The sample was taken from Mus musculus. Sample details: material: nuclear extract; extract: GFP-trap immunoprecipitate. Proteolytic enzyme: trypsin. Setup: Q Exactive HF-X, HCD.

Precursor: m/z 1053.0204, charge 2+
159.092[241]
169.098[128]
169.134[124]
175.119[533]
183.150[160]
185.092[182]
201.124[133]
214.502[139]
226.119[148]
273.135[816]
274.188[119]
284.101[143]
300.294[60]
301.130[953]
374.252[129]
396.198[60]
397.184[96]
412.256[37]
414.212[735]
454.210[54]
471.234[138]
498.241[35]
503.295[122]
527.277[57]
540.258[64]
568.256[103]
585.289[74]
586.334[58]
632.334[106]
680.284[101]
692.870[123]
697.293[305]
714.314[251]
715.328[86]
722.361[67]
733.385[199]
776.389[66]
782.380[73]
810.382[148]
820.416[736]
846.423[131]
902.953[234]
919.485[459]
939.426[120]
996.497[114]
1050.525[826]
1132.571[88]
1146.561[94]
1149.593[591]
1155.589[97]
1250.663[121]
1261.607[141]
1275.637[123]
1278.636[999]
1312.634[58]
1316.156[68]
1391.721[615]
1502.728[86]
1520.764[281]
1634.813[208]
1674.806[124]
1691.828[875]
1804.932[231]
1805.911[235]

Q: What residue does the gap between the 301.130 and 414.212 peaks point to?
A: The match is leucine or isoleucine (L/I): gap 113.082, residue mass 113.084.

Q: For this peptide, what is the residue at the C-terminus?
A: Arginine, i.e. R.

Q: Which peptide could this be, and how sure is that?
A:
- NWLGNEIEVMVSTEEAKR - 0.99

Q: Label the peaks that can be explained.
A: 175.119 = y1 | 374.252 = y3 | 503.295 = y4 | 632.334 = y5 | 733.385 = y6 | 820.416 = y7 | 919.485 = y8 | 1050.525 = y9 | 1149.593 = y10 | 1278.636 = y11 | 1391.721 = y12 | 1520.764 = y13 | 1634.813 = y14 | 1691.828 = y15 | 846.423 = y15(2+) | 902.953 = y16(2+) | 301.130 = b2 | 414.212 = b3 | 471.234 = b4 | 714.314 = b6 | 1132.571 = y10-NH3 | 1261.607 = y11-NH3 | 1674.806 = y15-NH3 | 284.101 = b2-NH3 | 397.184 = b3-NH3 | 454.210 = b4-NH3 | 568.256 = b5-NH3 | 697.293 = b6-NH3 | 810.382 = b7-NH3 | 939.426 = b8-NH3 | 273.135 = a2 | 159.092 = immonium W

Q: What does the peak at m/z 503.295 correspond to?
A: m/z 503.295 is labelled y4, which refers to the last 4 residues (EAKR), charge 1+.

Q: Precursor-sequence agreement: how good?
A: The calculated value is m/z 1053.0202, and the resulting error is +0.2 ppm.

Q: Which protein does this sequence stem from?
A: Chromosome-associated kinesin KIF4 (Kif4, P33174), residues 746 to 763.

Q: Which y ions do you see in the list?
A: y1, y3, y4, y5, y6, y7, y8, y9, y10, y11, y12, y13, y14, y15 and y16.